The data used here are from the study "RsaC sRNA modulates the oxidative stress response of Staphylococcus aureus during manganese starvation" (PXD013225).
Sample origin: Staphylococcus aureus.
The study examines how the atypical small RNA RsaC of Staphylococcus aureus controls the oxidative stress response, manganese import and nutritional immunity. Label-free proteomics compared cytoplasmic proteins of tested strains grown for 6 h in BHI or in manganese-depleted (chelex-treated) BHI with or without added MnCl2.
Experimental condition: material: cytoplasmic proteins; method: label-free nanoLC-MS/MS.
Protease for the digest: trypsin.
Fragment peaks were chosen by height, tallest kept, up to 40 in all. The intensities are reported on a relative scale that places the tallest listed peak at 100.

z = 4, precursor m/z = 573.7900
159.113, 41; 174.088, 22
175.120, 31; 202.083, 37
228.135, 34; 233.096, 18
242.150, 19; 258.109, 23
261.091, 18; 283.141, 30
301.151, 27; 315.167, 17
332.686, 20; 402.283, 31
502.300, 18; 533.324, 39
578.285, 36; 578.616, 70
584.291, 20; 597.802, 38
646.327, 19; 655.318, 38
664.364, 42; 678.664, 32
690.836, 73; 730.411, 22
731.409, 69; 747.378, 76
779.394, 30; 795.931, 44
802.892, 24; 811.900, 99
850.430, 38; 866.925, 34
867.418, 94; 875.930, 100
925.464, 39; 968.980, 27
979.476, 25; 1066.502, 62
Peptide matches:
1. AGINSVQELADKSEADMMKVR, probability 99%
PTMs: none
Molecular formula: C94H162N28O34S2
Error: +2.6 ppm
Bond coverage: 17 of 20
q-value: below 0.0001
Protein's organism: Staphylococcus aureus
Precursor neutral mass: 2291.131 Da
Explained peaks: 875.930: y15++, 811.900: y14++, 867.418: y15-NH3++, 747.378: y13++, 690.836: y12++, 1066.502: y9, 664.364: y5, 925.464: y16++, 533.324: y4, 850.430: y7, 655.318: y11++, 597.802: y10++, 202.083: internal-NS, 228.135: internal-IN, 866.925: y15-H2O++, 402.283: y3, 175.120: y1, 779.394: y6, 283.141: internal-NSV-H2O, 968.980: y17++, 301.151: internal-NSV, 979.476: y8, 802.892: y14-H2O++, 258.109: internal-QE, 174.088: internal-NS-CO, 584.291: y15+++, 332.686: y5++, 646.327: y17+++, 242.150: b3, 315.167: internal-INS